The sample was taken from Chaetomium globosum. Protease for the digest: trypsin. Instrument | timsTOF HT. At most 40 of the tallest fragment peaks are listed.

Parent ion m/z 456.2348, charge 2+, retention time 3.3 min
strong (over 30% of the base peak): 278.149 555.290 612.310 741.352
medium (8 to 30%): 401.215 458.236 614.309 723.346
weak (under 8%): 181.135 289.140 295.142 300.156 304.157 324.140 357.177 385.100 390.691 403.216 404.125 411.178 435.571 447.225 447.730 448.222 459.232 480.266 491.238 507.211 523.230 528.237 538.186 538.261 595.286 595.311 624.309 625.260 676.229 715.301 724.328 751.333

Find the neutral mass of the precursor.
910.455 Da, which is the difference m/z − 1.00728 multiplied by 2.

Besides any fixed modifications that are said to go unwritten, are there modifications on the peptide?
No, none to report.

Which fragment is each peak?
278.15,y5^2+
300.16,b3
357.18,b4
401.22,y3
447.23,prec-H2O^2+
458.24,y4
538.26,y5-NH3
555.29,y5
595.29,y6-NH3
612.31,y6
723.35,y7-H2O
724.33,y7-NH3
741.35,y7

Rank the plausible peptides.
GLEGPGPER - 0.99

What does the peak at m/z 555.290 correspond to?
Assignment for m/z 555.290: y5, i.e. the last 5 residues (PGPER), charge 1+.

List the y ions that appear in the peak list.
y3, y4, y5, y6 and y7.